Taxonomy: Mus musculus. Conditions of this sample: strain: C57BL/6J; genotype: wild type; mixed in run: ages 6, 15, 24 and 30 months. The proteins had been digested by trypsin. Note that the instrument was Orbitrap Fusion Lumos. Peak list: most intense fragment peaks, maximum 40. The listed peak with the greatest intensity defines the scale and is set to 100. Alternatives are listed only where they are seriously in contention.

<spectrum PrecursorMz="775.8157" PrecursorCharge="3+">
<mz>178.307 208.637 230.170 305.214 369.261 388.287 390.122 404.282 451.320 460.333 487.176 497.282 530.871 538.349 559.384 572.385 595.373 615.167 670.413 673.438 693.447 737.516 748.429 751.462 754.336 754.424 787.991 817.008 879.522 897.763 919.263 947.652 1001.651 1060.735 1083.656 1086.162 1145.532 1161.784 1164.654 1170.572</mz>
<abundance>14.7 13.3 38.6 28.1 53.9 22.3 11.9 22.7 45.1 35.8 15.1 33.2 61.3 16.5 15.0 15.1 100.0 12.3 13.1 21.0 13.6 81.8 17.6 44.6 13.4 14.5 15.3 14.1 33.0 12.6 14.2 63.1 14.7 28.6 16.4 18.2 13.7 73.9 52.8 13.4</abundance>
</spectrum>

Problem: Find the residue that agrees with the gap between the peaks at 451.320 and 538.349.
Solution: Difference 87.029, in line with serine (S) (residue mass 87.032).

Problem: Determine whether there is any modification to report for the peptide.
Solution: Yes: a TMTpro tag on the N-terminus, a TMTpro tag on K1 and a TMTpro tag on K15.

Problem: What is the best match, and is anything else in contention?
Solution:
1) [+304.2071]-K[+304.2071]PILTPSTGAGVGSK[+304.2071], 0.99

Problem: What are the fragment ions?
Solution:
305.214 whole tag
369.261 b1²⁺
451.320 y1
530.871 b4²⁺
538.349 y2
572.385 b5-H2O²⁺
595.373 y3
673.438 b7²⁺
737.516 b1
751.462 y5
787.991 b10²⁺
879.522 y7
947.652 b3
1060.735 b4
1161.784 b5
1164.654 y10